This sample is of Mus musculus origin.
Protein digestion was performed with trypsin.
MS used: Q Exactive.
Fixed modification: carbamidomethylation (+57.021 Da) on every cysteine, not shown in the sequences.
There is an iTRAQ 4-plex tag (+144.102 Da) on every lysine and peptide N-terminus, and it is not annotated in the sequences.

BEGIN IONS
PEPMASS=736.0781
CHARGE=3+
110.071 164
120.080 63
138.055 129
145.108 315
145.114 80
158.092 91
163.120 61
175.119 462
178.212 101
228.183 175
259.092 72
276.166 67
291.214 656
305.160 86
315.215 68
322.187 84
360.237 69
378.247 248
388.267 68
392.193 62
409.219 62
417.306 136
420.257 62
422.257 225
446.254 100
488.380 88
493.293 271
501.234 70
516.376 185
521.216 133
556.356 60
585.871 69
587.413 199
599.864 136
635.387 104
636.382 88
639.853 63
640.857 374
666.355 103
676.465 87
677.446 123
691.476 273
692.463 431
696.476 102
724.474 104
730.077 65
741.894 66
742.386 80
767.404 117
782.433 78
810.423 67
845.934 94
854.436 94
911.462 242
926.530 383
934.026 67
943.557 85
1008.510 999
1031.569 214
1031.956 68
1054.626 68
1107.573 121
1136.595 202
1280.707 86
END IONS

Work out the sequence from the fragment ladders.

Neutral precursor mass: 2205.212 Da, from m/z 736.0781 at charge 3+.

y ions, from the C-terminus, starting at water plus a proton (19.018):
y1 175.119: +156.101 = R
y2 322.187: +147.068 = F
y3 409.219: +87.032 = S
y(n) 666.355: +257.136 = maybe A + W, or R + T; order not shown
y(n) 767.404: +101.049 = T
y(n) 854.436: +87.032 = S
y(n) 911.462: +57.026 = G
y(n) 1008.510: +97.048 = P
y(n) 1280.707: +272.197 = K(+144.10)
From the last y ion to the intact peptide (MH+): 925.51 = a stretch that the mass alone does not identify

In the b series, reading runs from the N-terminus and begins at a proton (1.007):
b1 417.306: +416.299 = K(+144.10) with the terminal +144.10
b2 516.376: +99.070 = V
b3 587.413: +71.037 = A
b4 724.474: +137.061 = H
b6 926.530: +202.056 = maybe D + S; order not shown

Partial sequence: KVAH[202.056 Da]KPGST[257.136 Da]SFR.

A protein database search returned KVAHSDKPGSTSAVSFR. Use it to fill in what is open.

- SD: calculated 202.059, observed 202.056
- SAV: calculated 257.138, observed 257.136
The whole peptide comes to 2205.223 Da, against 2205.212 measured.

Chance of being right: 99%
Assigned peaks:
m/z 175.12: y1
m/z 322.19: y2
m/z 409.22: y3
m/z 666.36: y6
m/z 767.40: y7
m/z 854.44: y8
m/z 911.46: y9
m/z 1008.51: y10
m/z 1280.71: y11
m/z 640.86: y11²⁺
m/z 810.42: y14²⁺
m/z 845.93: y15²⁺
m/z 417.31: b1
m/z 516.38: b2
m/z 587.41: b3
m/z 724.47: b4
m/z 926.53: b6
m/z 599.86: b7²⁺
m/z 158.09: y1-NH3
m/z 305.16: y2-NH3
m/z 392.19: y3-NH3
m/z 934.03: b15-H2O²⁺
m/z 488.38: a2
m/z 696.48: a4
m/z 730.08: p-H2O³⁺
m/z 110.07: imm. H
m/z 120.08: imm. F
m/z 145.11: intact tag